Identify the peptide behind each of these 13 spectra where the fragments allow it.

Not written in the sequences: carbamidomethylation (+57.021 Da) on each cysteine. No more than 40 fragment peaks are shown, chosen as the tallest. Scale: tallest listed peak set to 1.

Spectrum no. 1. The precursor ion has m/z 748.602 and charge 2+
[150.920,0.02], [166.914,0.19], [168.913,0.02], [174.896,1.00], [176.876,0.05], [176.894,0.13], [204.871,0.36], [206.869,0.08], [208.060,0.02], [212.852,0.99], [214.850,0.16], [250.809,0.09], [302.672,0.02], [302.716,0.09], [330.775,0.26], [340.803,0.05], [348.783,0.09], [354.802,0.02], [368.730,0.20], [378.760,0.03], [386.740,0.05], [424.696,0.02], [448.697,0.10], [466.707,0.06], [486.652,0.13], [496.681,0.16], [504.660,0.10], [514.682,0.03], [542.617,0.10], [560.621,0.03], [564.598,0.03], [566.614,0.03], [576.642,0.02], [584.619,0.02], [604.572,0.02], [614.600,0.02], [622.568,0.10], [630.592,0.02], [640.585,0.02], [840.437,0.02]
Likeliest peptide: no peptide assigned
Observed mass: 1495.189 Da

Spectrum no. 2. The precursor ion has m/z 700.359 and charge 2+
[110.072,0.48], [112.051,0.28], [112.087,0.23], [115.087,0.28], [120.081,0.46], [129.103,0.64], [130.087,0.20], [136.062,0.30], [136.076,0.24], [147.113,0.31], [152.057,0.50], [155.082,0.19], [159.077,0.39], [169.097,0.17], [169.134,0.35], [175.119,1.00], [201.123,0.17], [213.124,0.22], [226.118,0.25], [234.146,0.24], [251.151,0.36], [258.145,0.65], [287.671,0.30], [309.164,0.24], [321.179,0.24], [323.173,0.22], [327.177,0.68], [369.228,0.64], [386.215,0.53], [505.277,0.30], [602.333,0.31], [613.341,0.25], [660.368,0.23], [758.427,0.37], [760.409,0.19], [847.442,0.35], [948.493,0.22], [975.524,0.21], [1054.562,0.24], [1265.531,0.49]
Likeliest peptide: FNNIKPNFYSR [very low]
Observed mass: 1398.703 Da
Labelled peaks:
imm(R-NH3)	112.09
imm(F)	120.08
imm(Y)	136.08
y1	175.12
b8	975.52

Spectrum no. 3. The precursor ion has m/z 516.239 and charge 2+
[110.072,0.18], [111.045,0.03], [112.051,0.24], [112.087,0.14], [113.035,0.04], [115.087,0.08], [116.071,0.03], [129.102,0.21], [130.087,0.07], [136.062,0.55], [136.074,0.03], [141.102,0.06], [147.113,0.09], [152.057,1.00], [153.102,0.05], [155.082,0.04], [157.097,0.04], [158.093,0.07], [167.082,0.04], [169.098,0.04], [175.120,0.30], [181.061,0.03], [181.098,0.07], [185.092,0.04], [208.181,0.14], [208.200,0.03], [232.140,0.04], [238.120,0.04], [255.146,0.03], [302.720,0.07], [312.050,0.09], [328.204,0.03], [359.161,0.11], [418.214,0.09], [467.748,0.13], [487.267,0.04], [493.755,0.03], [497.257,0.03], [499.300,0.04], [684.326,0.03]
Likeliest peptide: none found
Observed mass: 1030.463 Da

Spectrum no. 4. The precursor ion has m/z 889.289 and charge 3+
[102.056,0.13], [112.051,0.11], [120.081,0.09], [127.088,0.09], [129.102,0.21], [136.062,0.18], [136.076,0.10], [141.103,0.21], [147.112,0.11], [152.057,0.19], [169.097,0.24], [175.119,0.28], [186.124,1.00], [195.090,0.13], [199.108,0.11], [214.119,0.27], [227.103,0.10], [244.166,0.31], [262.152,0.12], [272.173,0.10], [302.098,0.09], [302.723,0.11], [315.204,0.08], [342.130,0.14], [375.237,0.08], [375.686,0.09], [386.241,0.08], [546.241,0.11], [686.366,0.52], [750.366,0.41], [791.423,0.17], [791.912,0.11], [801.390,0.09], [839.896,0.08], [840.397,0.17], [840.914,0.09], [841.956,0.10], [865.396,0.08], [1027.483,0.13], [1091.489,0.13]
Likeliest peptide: unknown
Observed mass: 2664.845 Da

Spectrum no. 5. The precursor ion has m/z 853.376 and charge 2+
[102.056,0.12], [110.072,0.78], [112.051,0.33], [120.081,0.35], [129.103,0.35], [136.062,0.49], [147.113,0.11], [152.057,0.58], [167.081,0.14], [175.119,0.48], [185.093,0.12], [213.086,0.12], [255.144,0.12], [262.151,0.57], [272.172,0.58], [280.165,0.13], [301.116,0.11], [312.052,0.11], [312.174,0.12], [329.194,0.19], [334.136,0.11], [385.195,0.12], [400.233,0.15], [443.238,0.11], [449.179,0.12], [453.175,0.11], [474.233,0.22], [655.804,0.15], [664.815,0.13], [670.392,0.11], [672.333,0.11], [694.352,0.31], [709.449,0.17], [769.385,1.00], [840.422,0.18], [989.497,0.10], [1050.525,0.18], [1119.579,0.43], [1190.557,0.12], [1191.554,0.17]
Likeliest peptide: DSTGGAPS(+79.97)IAPPTPDSR [fairly high]
Monoisotopic mass: 1704.7356 Da
Matched intensity: 31%
Observed mass: 1704.737 Da
Labelled peaks:
y1	175.12
y2	262.15
APS(+79.97)I internal	449.18
y4	474.23
y6	672.33
y7	769.39
y8	840.42
y11-H3PO4	1119.58

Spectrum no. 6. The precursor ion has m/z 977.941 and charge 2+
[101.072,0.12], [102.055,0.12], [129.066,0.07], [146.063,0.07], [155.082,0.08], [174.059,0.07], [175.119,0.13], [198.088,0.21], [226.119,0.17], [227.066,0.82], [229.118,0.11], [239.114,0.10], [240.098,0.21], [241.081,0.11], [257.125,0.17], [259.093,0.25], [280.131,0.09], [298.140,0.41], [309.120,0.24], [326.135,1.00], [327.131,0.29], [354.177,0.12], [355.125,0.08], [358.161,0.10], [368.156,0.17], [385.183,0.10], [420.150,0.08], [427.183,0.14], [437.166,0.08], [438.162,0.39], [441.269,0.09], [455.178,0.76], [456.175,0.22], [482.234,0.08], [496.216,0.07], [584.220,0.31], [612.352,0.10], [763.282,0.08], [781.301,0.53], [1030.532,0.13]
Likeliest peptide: unknown
Observed mass: 1953.867 Da

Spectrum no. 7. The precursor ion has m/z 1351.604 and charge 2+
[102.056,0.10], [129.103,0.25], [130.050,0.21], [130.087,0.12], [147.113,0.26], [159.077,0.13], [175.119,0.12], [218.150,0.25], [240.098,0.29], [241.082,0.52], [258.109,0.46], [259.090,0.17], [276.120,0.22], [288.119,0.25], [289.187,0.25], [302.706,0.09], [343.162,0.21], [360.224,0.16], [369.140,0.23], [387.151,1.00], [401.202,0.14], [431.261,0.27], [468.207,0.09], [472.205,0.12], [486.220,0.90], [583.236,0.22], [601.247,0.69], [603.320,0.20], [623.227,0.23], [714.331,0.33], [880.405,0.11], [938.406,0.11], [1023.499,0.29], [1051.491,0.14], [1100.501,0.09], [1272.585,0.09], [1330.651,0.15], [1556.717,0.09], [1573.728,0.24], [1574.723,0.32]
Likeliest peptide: no peptide assigned
Observed mass: 2701.193 Da

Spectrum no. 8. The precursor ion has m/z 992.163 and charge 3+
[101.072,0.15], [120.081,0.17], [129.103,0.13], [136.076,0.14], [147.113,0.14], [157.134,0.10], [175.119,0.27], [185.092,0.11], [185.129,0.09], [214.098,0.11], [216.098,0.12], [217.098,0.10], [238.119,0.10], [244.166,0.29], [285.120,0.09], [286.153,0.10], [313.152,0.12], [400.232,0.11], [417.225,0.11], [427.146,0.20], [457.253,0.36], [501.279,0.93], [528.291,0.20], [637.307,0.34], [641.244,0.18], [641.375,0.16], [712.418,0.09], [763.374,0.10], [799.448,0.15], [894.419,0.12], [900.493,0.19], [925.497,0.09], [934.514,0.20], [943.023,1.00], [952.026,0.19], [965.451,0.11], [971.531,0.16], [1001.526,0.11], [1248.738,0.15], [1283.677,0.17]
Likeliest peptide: unidentified
Observed mass: 2973.467 Da

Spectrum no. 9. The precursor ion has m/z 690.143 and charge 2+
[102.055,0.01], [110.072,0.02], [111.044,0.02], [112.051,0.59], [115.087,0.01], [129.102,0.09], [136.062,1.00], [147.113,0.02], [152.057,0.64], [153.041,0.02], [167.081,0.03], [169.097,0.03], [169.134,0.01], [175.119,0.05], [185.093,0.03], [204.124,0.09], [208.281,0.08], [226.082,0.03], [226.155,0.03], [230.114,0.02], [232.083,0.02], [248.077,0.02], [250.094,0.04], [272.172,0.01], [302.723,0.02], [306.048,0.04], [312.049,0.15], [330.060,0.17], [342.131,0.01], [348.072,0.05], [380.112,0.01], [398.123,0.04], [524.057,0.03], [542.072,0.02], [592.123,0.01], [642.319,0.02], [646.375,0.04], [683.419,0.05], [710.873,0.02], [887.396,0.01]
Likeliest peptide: unknown
Observed mass: 1378.271 Da

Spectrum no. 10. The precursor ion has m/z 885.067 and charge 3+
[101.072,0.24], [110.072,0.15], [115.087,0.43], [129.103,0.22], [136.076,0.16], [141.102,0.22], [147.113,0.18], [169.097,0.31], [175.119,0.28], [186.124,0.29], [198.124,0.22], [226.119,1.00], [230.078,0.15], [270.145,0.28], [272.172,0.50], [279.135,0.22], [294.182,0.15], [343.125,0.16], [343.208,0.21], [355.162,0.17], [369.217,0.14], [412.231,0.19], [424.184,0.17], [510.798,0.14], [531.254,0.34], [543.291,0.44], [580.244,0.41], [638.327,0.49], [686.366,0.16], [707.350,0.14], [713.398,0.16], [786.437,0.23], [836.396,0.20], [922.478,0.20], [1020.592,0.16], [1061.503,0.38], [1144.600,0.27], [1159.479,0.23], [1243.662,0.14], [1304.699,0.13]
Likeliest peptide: APTITIDTTAVSPQPQES(+79.97)PES(+79.97)APR [fairly high]
Monoisotopic mass: 2652.1721 Da
Matched intensity: 34%
Observed mass: 2652.179 Da
Labelled peaks:
imm(Q)	101.07
a2	141.10
b2	169.10
y1	175.12
b3	270.15
y2	272.17
y3	343.21
PQE internal	355.16
y4-H3PO4	412.23
y10-H3PO4++	580.24
y6-H3PO4	638.33
y10-H3PO4	1159.48

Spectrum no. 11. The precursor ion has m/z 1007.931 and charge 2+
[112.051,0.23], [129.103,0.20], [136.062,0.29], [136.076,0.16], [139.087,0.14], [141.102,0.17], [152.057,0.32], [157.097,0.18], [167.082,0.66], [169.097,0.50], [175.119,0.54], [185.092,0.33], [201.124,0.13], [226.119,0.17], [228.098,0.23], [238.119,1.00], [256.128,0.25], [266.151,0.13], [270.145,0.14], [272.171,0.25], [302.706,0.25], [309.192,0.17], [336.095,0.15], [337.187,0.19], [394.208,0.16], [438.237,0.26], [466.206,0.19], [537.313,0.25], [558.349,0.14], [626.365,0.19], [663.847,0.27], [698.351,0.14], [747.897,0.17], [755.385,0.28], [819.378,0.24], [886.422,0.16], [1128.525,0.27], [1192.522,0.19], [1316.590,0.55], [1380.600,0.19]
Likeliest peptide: SIS(+79.97)PAVGMGGQMGPQAGM(+15.99)SR [medium] or S(+79.97)ISPAVGMGGQMGPQAGM(+15.99)SR [very low]
Observed mass: 2013.847 Da
Labelled peaks (best match):
y1	175.12
b2	201.12
b3-H3PO4	270.15
S(+79.97)PA internal	336.10
b5-H3PO4	438.24
y4	466.21
y8-CH4SO	755.39
y8	819.38
y9-CH4SO	886.42
y12-CH4SO	1128.53
y12	1192.52
y14-CH4SO	1316.59

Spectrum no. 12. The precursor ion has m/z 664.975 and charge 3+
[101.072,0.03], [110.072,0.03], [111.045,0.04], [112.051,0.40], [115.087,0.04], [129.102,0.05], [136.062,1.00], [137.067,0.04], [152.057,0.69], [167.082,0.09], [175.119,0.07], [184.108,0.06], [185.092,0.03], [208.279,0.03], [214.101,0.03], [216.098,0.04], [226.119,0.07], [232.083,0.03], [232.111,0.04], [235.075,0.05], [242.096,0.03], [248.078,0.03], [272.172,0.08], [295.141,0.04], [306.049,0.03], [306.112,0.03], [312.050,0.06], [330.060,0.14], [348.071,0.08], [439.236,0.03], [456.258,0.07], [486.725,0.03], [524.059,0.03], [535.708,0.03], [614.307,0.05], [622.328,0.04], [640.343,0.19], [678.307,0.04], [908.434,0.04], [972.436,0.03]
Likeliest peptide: ATQQGSPTSTS(+79.97)GAVPSPPSR [very low] or ATQQGSPTST(+79.97)SGAVPSPPSR [very low] or ATQQGSPTS(+79.97)TSGAVPSPPSR [very low]
Observed mass: 1991.903 Da
Labelled peaks (best match):
imm(Q)	101.07
y1	175.12
y4-NH3	439.24
y4	456.26
y6-H2O	622.33
y6	640.34

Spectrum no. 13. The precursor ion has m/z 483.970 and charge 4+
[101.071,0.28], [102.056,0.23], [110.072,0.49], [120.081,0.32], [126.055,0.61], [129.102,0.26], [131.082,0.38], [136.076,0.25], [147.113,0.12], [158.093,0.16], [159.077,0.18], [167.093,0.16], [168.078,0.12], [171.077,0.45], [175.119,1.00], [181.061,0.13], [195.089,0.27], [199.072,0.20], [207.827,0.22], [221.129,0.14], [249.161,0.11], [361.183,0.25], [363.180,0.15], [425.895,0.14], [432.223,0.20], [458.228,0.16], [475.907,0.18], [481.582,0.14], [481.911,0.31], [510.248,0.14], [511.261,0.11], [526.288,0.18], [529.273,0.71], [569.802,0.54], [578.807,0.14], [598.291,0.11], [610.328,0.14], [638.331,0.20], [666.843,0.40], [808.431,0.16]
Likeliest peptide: ESSAQGHSSRPIS(+79.97)PAADR [high]
Monoisotopic mass: 1931.8487 Da
Matched intensity: 59%
Observed mass: 1931.851 Da
Labelled peaks:
imm(Q)	101.07
a1	102.06
imm(H)	110.07
SA-CO internal	131.08
y1-NH3	158.09
SA internal	159.08
GH-CO internal	167.09
y1	175.12
GH internal	195.09
b2-H2O	199.07
y3	361.18
y4	432.22
y5-H2O	511.26
y10-H3PO4++	526.29
y5	529.27
y11-H3PO4++	569.80
y6-H3PO4	598.29
y12-H3PO4++	638.33
y13-H3PO4++	666.84
y8-H3PO4	808.43

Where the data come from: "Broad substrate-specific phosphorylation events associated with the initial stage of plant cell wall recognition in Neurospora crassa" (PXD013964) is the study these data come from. The biological source of the sample is Neurospora crassa. The proteins were cleaved with trypsin. Source instrument: Q Exactive.